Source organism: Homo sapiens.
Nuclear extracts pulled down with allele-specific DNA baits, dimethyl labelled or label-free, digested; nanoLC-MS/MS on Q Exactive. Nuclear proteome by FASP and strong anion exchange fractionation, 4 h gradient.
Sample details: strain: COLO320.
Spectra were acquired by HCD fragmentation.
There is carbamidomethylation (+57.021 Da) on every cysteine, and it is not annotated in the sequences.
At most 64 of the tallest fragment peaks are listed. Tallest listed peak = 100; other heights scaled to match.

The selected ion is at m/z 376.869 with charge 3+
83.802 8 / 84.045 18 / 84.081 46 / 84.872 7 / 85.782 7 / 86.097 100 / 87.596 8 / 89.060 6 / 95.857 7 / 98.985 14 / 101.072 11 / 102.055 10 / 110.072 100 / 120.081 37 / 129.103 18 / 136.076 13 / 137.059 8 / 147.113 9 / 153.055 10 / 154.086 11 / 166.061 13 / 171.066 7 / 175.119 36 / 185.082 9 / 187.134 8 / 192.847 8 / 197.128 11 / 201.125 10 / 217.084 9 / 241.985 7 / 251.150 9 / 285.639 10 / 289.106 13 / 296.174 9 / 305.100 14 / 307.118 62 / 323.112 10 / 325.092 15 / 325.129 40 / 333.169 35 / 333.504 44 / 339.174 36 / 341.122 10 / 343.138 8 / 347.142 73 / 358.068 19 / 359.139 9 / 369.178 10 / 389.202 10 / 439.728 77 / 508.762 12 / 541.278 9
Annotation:
147.113,y1
439.728,y7^2
339.174,y8^3
251.150,b2
129.103,y1-H2O
84.081,imm. K-NH3
86.097,imm. L/I
110.072,imm. H
Likeliest peptide: LHRTLNSCK
P(correct): 0.30
Other contenders: another sequence or form (prob. 0.70)